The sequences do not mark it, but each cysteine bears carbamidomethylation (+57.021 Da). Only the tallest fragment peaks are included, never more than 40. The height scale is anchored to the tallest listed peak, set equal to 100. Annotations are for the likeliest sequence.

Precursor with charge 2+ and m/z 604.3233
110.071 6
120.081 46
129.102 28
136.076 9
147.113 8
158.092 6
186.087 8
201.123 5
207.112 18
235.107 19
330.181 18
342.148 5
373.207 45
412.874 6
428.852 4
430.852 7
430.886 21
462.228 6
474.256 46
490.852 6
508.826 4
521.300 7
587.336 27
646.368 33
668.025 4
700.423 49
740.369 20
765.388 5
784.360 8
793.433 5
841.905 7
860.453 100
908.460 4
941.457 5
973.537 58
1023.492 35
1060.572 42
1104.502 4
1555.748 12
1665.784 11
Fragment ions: y(1) +K = 147.113 | y(3) +PE = 373.207 | y(4) +T = 474.256 | y(5) +L = 587.336 | y(6) +I = 700.423 | y(7) +C = 860.453 | y(8) +L = 973.537 | y(9) +S = 1060.572 | b(2) +FS = 235.107 | y(1)-H2O = 129.102 | b(3)-H2O = 330.181 | a(2) = 207.112 | internal-SL = 201.123 | imm F = 120.081
Rank 1: FSLCILTPEK
Estimated confidence: very strong, 99%
Modified residues: only the fixed ones
Chemical formula: C55H90N12O16S
Monoisotopic mass: 1206.6318 Da
Precursor error: +0.2 ppm
Bond coverage: 8 of 9
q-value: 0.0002
Protein: Myosin phosphatase Rho-interacting protein (MPRIP, Q6WCQ1)
Protein positions: 117-126
Organism: Homo sapiens
Precursor neutral mass: 1206.632 Da
Order taken from the database: P8-E9

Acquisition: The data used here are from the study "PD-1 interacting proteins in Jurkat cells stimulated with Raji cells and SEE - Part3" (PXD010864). The material is from Homo sapiens. Experimental condition: strain: Jurkat T cells with Raji B cells; material: cell lysate; extract: Strep-Tactin affinity purification of PD-1 complexes. Digest: trypsin. Instrument: Orbitrap Fusion Lumos. Multiply charged fragments may be listed at their singly charged m/z, since the data were charge-deconvoluted.